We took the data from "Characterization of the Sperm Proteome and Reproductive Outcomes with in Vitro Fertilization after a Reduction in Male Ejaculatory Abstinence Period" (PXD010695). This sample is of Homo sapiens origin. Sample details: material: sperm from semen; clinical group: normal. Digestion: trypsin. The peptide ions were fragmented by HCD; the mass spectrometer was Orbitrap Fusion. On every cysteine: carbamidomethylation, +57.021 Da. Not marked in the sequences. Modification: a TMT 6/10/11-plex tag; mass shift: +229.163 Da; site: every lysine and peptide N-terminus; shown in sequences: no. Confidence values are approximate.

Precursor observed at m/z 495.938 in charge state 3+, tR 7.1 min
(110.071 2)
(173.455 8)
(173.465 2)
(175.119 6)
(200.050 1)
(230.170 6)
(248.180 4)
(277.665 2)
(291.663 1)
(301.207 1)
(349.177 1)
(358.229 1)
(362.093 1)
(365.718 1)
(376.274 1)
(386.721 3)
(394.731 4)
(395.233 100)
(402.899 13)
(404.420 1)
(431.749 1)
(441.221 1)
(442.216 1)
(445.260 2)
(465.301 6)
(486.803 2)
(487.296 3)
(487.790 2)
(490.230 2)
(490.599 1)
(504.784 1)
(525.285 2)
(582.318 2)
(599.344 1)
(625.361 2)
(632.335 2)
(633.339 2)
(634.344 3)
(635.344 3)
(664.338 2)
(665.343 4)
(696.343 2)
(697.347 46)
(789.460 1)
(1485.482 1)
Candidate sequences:
- AGSHDPKCR, 98%
Modifications: only the fixed ones
Explained intensity: 67%
Backbone bonds with an ion: 6 of 8
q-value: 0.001
Protein: A-kinase anchor protein 4 (AKAP4, Q5JQC9)
Protein positions: 453-461
Precursor neutral mass: 1484.792 Da
Order not fixed by the main ion series: P6-C8
Fragment ions:
ion	m/z
H immonium	110.071
y1	175.119
cleaved tag	230.170
b4^2	291.663
b1	301.207
b5^2	349.177
b2	358.229
y4-17^2	386.721
y4^2	395.233
b3	445.260
b4	582.318
b5	697.347
y4	789.460